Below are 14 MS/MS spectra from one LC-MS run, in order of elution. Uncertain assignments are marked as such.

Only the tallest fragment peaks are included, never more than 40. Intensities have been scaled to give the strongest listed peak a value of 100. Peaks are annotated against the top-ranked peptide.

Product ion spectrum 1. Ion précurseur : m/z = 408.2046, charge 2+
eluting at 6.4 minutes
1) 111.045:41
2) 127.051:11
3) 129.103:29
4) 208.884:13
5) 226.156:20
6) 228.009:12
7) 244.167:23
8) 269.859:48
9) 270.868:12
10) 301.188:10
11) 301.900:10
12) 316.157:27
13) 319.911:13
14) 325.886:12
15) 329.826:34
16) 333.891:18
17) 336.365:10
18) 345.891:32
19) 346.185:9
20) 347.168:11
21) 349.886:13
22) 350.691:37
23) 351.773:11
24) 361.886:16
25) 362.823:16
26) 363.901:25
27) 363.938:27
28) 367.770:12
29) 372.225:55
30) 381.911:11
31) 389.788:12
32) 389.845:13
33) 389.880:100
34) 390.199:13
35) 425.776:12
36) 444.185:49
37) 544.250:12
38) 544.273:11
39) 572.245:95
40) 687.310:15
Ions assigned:
- 129.103: y1-18
- 226.156: y2-18
- 244.167: y2
- 301.188: y3
- 350.691: y7^2
- 372.225: y4
- 444.185: b4
- 544.250: a6
- 544.273: y6
- 572.245: b6
Best candidate: DRGDAGPK, probability 99%
Chemical formula: C32H54N12O13
Backbone bonds with an ion: 5 of 7
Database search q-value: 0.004

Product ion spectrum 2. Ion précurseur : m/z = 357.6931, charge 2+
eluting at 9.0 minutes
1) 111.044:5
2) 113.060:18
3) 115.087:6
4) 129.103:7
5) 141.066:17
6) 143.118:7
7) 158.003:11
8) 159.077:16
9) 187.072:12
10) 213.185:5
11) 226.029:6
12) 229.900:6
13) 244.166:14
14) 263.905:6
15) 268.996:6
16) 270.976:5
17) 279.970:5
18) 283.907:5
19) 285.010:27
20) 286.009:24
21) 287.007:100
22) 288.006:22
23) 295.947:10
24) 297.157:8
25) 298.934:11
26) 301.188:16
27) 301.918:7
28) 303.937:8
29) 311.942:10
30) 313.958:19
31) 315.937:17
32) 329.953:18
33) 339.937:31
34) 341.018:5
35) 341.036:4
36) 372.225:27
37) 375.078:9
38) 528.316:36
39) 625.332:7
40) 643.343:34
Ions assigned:
- 129.103: y1-18
- 159.077: a2
- 187.072: b2
- 244.166: y2
- 301.188: y3
- 372.225: y4
- 528.316: y6
- 625.332: y7-18
- 643.343: y7
Best candidate: ADGVAGPK, probability 99%
Chemical formula: C30H51N9O11
Backbone bonds with an ion: 5 of 7
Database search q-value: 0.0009

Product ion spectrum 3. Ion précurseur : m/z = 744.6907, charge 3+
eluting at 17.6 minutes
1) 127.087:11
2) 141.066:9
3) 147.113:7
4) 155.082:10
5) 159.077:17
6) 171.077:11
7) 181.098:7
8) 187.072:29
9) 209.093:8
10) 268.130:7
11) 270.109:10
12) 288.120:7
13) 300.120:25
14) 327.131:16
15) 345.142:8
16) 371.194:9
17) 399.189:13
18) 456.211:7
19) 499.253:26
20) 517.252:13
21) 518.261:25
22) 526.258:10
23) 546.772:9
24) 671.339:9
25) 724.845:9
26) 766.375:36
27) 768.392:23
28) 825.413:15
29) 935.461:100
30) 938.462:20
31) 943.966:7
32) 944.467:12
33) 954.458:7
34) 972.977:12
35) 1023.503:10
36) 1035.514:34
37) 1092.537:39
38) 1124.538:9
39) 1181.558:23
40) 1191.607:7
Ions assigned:
- 127.087: int(GP-28)
- 147.113: y1
- 155.082: int(GP)
- 159.077: a2
- 171.077: int(GP(ox))
- 187.072: b2
- 268.130: int(GPP(ox))
- 270.109: b3-18
- 288.120: b3
- 300.120: int(P(ox)GE)
- 327.131: b4-18
- 345.142: b4
- 399.189: int(P(ox)GEV)
- 456.211: int(P(ox)GEVG)
- 518.261: y11^2
- 546.772: y12^2
- 671.339: y7
- 768.392: y8
- 825.413: y9
- 935.461: y20-18^2
- 938.462: y10
- 944.467: y20^2
- 972.977: y21^2
- 1023.503: y22^2
- 1035.514: y11
- 1092.537: y12
- 1191.607: y13
Best candidate: GETGP(ox)AGRP(ox)GEVGPP(ox)GPP(ox)GPAGEK, probability 35% or none of these, probability 65%

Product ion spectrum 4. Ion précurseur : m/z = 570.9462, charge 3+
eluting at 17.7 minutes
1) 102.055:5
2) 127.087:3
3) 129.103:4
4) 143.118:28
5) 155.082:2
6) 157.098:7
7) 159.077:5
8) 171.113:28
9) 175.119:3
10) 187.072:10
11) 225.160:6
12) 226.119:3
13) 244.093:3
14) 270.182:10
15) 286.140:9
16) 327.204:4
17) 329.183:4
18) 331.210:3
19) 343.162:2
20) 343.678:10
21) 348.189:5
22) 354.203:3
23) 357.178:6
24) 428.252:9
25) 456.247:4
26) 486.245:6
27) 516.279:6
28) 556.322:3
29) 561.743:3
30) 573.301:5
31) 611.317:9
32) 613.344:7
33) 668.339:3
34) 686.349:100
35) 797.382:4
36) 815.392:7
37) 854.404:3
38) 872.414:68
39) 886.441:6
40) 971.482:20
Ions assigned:
- 102.055: imm(E)
- 159.077: a2
- 175.119: y1
- 187.072: b2
- 331.210: y3
- 556.322: y5
- 613.344: y6
- 886.441: y9
Best candidate: GEAGPQ(deam)GARGSEGPQGVR, probability 60% or GEAGPQGARGSEGPQGVR at M+1, probability 15% or none of these, probability 25%
A deamidated peptide is hard to tell from a heavier isotope of the unmodified one.

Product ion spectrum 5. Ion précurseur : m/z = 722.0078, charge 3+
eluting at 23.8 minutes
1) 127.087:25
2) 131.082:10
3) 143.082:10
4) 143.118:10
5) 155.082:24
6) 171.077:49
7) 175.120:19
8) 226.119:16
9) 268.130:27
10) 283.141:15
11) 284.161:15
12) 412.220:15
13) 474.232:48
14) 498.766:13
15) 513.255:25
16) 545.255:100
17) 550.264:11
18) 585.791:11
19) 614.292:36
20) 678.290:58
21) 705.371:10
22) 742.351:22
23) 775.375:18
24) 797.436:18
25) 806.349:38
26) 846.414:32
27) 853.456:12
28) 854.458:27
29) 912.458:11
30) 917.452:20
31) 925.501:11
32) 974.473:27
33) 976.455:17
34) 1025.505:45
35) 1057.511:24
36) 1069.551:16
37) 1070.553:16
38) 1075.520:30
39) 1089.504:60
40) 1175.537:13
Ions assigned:
- 127.087: a2
- 143.082: int(AA)
- 155.082: b2
- 171.077: int(P(ox)G)
- 175.120: y1
- 226.119: b3
- 268.130: int(GPP(ox))
- 283.141: b4
- 284.161: int(P(ox)GL)
- 412.220: int(P(ox)GLQ)
- 474.232: y4
- 513.255: y10-64^2
- 545.255: y10^2
- 550.264: b7
- 614.292: y6-64
- 678.290: y6
- 742.351: y7-64
- 775.375: b10
- 806.349: y7
- 846.414: b11
- 912.458: y9-64
- 917.452: b12
- 974.473: b13
- 976.455: y9
- 1025.505: y10-64
- 1057.511: b14-18
- 1075.520: b14
- 1089.504: y10
Best candidate: GPAGPP(ox)GPAGAAGTP(ox)GLQGM(ox)P(ox)GER, probability 70% or none of these, probability 30%

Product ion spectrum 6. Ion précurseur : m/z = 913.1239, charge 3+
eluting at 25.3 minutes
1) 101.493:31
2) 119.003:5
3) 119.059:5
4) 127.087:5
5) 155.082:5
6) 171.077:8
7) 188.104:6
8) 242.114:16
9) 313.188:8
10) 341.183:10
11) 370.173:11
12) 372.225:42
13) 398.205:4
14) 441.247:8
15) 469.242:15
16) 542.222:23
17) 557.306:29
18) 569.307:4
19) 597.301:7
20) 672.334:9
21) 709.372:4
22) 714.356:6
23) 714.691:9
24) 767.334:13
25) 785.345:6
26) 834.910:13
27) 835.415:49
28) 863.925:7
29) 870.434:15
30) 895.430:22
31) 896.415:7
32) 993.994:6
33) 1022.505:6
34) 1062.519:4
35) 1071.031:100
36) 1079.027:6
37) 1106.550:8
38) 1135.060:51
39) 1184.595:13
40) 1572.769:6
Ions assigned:
- 127.087: int(PG-28)
- 155.082: int(PG)
- 171.077: int(P(ox)G)
- 242.114: b3
- 341.183: int(P(ox)GAV)
- 370.173: b5
- 398.205: int(P(ox)GAVG)
- 441.247: a6
- 469.242: b6
- 569.307: a8
- 597.301: b8
- 709.372: y16^2
- 870.434: y31^3
- 993.994: y23^2
- 1022.505: y24^2
- 1062.519: y25-17^2
- 1071.031: y25^2
- 1106.550: y26^2
- 1135.060: y27^2
- 1184.595: y28^2
- 1572.769: y18-17
Best candidate: GAP(ox)GAVGAPGPAGATGDRGEAGPAGPAGPAGPR, probability 35% or none of these, probability 65%

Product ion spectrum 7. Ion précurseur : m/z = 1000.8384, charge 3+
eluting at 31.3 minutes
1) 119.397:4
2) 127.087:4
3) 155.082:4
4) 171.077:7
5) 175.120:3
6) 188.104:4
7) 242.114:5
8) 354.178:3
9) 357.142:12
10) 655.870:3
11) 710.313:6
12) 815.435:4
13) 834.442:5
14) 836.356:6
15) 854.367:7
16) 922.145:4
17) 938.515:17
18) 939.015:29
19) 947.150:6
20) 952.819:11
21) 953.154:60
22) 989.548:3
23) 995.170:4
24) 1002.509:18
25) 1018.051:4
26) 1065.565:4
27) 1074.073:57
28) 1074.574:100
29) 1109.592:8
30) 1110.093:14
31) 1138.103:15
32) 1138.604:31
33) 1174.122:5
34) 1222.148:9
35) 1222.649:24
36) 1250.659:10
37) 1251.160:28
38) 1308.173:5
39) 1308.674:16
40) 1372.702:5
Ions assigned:
- 175.120: y1
- 242.114: int(P(ox)GA)
- 357.142: int(P(ox)GAD)
- 655.870: y13^2
- 836.356: b11-18
- 854.367: b11
- 938.515: y19^2
- 939.015: y19^2+i
- 952.819: y31^3
- 995.170: precursor-17^3
- 1065.565: y22-17^2
- 1074.073: y22^2
- 1074.574: y22^2+i
- 1109.592: y23^2
- 1110.093: y23^2+i
- 1138.103: y24^2
- 1138.604: y24^2+i
- 1222.148: y26^2
- 1222.649: y26^2+i
- 1250.659: y27^2
- 1308.173: y28^2
- 1308.674: y28^2+i
Best candidate: GSP(ox)GADGPAGAP(ox)GTP(ox)GPQGIAGQRGVVGLP(ox)GQR, probability 30% or none of these, probability 70%

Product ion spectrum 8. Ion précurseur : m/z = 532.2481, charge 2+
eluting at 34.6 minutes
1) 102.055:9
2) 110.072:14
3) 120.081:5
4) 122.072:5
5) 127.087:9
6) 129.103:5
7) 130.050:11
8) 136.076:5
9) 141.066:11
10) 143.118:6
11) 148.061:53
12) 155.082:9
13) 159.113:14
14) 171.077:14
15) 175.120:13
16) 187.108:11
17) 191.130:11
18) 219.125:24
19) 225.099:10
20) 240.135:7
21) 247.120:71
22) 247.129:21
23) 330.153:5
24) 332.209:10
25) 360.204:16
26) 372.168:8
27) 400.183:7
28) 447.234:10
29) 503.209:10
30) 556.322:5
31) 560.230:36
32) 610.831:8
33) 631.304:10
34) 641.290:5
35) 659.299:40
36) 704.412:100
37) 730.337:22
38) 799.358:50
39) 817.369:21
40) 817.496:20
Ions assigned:
- 102.055: imm(E)
- 110.072: imm(H)
- 120.081: imm(F)
- 130.050: y1-18
- 148.061: y1
- 159.113: int(SV-28)
- 187.108: int(SV)
- 225.099: b2
- 247.129: y2
- 330.153: b6^2
- 372.168: b3
- 400.183: b8-18^2
- 503.209: b4
- 560.230: b5
- 631.304: a6
- 641.290: b6-18
- 659.299: b6
- 730.337: b7
- 799.358: b8-18
- 817.369: b8
Best candidate: HSFMGVASVE, probability 99%
Chemical formula: C46H70N12O15S
Backbone bonds with an ion: 8 of 9
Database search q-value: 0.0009

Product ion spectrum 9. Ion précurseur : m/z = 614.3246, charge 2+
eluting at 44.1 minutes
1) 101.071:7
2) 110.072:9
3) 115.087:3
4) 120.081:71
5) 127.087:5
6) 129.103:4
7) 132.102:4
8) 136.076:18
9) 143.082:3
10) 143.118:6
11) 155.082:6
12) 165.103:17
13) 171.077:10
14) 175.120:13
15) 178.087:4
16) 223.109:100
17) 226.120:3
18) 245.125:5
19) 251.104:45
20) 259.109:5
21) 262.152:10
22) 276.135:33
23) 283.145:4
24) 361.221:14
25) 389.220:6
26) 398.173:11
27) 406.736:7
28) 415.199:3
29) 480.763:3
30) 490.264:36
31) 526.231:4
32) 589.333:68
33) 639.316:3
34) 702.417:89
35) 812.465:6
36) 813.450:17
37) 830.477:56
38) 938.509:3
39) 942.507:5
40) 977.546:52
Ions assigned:
- 101.071: imm(Q)
- 120.081: imm(F)
- 136.076: imm(Y)
- 175.120: y1
- 223.109: a2
- 245.125: y2-17
- 251.104: b2
- 262.152: y2
- 276.135: int(FQ)
- 361.221: y3
- 389.220: int(FQL)
- 398.173: b3
- 406.736: y7-18^2
- 480.763: y8-17^2
- 490.264: y4
- 526.231: b4
- 589.333: y5
- 639.316: b5
- 702.417: y6
- 812.465: y7-18
- 813.450: y7-17
- 830.477: y7
- 977.546: y8
Best candidate: SYFQLVEVSR, probability 99%
Chemical formula: C56H86N14O17
Backbone bonds with an ion: 8 of 9
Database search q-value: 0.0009

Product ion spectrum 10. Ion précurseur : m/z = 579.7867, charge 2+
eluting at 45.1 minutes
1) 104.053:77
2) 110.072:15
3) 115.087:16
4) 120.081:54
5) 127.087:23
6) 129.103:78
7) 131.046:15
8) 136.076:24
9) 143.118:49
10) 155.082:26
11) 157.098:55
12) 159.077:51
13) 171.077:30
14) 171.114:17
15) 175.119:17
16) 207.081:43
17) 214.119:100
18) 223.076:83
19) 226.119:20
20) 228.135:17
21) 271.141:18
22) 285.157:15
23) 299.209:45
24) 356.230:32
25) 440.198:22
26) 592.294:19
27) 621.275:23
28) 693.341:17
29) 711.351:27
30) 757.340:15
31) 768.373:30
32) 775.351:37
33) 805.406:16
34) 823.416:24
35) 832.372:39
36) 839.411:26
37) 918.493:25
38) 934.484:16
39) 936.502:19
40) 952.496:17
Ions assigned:
- 104.053: imm(M)
- 127.087: int(GP-28)
- 129.103: a2
- 143.118: int(GL-28)
- 155.082: int(GP)
- 157.098: b2
- 159.077: y2-64
- 171.114: int(GL)
- 214.119: b3
- 223.076: y2
- 228.135: int(GLG)
- 440.198: int(PGPMG)
- 621.275: y6
- 711.351: y8-64
- 768.373: y9-64
- 775.351: y8
- 805.406: b10-18
- 823.416: b10
- 832.372: y9
- 918.493: b11-18
- 936.502: b11
Best candidate: GVGLGPGPMGLM(ox)G, probability 60% or GVGLGP(ox)GPMGLMG, probability 15% or GVGLGPGPM(ox)GLMG, probability 15% or GVGLGPGP(ox)MGLMG, probability 5%
The doubt is over which residue is modified.
Protein: Collagen type I alpha 2 chain (COL1A2, A0A8C8XMR9)
Protein positions: 86-98

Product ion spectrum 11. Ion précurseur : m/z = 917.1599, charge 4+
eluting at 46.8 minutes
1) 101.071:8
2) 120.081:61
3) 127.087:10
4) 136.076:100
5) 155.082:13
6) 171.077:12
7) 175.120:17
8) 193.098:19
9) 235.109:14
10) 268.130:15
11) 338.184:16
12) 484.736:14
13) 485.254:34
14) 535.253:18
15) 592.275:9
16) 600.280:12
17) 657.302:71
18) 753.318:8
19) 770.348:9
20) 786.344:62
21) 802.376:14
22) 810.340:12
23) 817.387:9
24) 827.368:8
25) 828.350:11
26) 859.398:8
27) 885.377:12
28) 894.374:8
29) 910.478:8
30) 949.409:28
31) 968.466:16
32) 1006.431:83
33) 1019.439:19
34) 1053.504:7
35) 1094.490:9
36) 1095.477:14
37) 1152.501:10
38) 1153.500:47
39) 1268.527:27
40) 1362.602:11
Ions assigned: nothing assigned
Best candidate: unidentified

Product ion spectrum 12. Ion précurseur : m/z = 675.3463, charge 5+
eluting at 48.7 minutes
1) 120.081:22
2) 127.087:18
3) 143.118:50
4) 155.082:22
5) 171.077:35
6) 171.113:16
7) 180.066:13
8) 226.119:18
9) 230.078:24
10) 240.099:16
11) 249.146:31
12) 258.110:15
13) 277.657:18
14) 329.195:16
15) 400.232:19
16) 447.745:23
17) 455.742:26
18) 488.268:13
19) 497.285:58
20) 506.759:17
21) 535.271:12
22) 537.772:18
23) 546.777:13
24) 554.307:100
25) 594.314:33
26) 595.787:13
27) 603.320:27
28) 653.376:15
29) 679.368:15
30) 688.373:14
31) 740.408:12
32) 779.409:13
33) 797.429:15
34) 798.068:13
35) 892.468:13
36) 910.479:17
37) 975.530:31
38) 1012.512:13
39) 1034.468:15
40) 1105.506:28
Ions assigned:
- 127.087: int(GP-28)
- 143.118: a2
- 155.082: int(GP)
- 171.077: int(P(ox)G)
- 171.113: b2
- 226.119: int(GPA)
- 240.099: int(P(ox)GS-18)
- 249.146: y5^2
- 258.110: int(P(ox)GS)
- 277.657: y6^2
- 329.195: y3
- 400.232: y4
- 455.742: y10^2
- 497.285: y5
- 554.307: y6
- 653.376: y7
- 740.408: y8
- 797.429: y9
- 892.468: y10-18
- 910.479: y10
Best candidate: GLP(ox)GLKGHNGLQGLP(ox)GLAGQHGDQGAP(ox)GSVGPAGPR, probability 25% or none of these, probability 75%

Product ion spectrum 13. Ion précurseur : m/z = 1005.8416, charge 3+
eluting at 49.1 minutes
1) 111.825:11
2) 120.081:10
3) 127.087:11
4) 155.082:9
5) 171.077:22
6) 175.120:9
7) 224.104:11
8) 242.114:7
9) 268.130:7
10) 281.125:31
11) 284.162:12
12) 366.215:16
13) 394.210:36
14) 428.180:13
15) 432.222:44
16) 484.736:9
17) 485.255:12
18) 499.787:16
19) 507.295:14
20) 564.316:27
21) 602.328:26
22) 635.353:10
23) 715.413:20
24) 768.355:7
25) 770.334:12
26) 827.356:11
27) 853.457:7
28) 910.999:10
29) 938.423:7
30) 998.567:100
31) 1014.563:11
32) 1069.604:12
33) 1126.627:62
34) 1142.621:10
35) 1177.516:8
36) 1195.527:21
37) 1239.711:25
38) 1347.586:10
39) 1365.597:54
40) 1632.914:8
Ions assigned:
- 127.087: a2
- 155.082: b2
- 171.077: int(P(ox)G)
- 175.120: y1
- 224.104: b3-18
- 242.114: b3
- 268.130: int(GPP(ox))
- 281.125: b4-18
- 284.162: int(P(ox)GI)
- 428.180: b5
- 432.222: y4
- 499.787: y10^2
- 602.328: y6
- 715.413: y7
- 770.334: b9
- 827.356: b10
- 910.999: y19^2
- 998.567: y10
- 1069.604: y11
- 1126.627: y12
- 1177.516: b14-18
- 1195.527: b14
- 1239.711: y13
- 1347.586: b16-18
- 1365.597: b16
- 1632.914: y17-18
Best candidate: GPSGEP(ox)GTAGPP(ox)GTP(ox)GP(ox)QGLLGAP(ox)GILGLP(ox)GSR, probability 35% or none of these, probability 65%

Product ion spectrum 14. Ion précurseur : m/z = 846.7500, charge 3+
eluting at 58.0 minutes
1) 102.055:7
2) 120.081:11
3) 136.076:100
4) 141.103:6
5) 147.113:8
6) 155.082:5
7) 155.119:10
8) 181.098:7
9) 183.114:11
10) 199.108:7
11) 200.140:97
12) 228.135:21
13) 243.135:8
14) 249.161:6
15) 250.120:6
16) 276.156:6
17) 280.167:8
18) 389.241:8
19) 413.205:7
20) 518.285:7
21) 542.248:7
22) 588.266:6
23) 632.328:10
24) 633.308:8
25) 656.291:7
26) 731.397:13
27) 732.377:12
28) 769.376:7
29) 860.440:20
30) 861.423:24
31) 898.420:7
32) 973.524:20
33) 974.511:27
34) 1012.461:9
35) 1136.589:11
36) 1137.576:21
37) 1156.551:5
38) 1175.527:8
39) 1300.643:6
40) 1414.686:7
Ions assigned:
- 102.055: imm(E)
- 136.076: imm(Y)
- 147.113: y1
- 181.098: int(PT-18)
- 199.108: int(PT)
- 200.140: a2
- 228.135: b2
- 243.135: int(LE)
- 276.156: y2
- 389.241: y3
- 413.205: int(PTVN(deam))
- 518.285: y4
- 542.248: int(PTVN(deam)E)
- 632.328: y5
- 656.291: int(PTVN(deam)EN)
- 731.397: y6
- 769.376: b7
- 860.440: y7
- 973.524: y8
- 1136.589: y9
Best candidate: NIPTVN(deam)ENLENYYLEVNELEK, probability 35% or NIPTVNENLENYYLEVN(deam)ELEK, probability 25% or NIPTVNENLEN(deam)YYLEVNELEK, probability 20% or none of these, probability 20%
The doubt is over which residue is modified.

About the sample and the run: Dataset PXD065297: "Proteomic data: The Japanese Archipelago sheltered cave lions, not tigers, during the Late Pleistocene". Large felid subfossils from the Japanese Archipelago, long assumed to be tigers, were examined by ancient DNA, palaeoproteomics and radiocarbon dating to resolve their identity. Palaeoproteomics checked ancient bone peptides for lion- or tiger-diagnostic variants, using reference proteomes generated from bones of a modern museum lion and tiger; these runs are the modern reference specimens. Protease: trypsin. Run on Orbitrap Exploris 480, fragmented with HCD.